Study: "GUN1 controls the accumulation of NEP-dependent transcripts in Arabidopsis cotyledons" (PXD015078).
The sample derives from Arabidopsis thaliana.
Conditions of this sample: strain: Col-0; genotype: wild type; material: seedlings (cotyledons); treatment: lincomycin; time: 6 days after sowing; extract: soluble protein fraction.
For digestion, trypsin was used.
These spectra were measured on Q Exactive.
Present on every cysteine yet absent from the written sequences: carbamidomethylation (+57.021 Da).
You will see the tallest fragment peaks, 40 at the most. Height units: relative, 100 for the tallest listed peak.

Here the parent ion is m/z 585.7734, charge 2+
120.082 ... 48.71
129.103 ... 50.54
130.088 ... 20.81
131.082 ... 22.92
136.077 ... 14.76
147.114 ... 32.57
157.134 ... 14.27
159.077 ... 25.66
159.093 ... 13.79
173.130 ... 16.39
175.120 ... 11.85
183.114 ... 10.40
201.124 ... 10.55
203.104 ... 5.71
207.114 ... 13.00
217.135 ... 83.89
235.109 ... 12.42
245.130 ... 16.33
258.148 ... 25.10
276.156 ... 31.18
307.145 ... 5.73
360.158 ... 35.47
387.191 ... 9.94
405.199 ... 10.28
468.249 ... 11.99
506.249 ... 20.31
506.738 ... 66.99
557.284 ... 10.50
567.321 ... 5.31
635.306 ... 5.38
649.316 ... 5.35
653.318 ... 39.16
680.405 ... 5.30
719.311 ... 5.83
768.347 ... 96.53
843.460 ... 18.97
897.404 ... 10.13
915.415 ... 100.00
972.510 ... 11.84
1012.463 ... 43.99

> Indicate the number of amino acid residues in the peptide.
Peptide length = 10 residues.

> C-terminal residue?
K (lysine).

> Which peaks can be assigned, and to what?
* 147.114 = y1 +K
* 276.156 = y2 +E
* 405.199 = y3 +E
* 506.249 = y4 +T
* 653.318 = y5 +F
* 768.347 = y6 +D
* 915.415 = y7 +F
* 1012.463 = y8 +P
* 506.738 = y8^2
* 159.077 = b2 +GT
* 129.103 = y1-H2O
* 130.088 = y1-NH3
* 258.148 = y2-H2O
* 387.191 = y3-H2O
* 635.306 = y5-H2O
* 897.404 = y7-H2O
* 131.082 = a2
* 217.135 = int(PF-CO)
* 245.130 = int(PF)
* 360.158 = int(PFD)
* 120.082 = immonium F

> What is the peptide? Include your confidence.
#1 GTPFDFTEEK [0.99]

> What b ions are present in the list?
b2.

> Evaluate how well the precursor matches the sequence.
The calculated value is m/z 585.7693, and the resulting error is +7.0 ppm.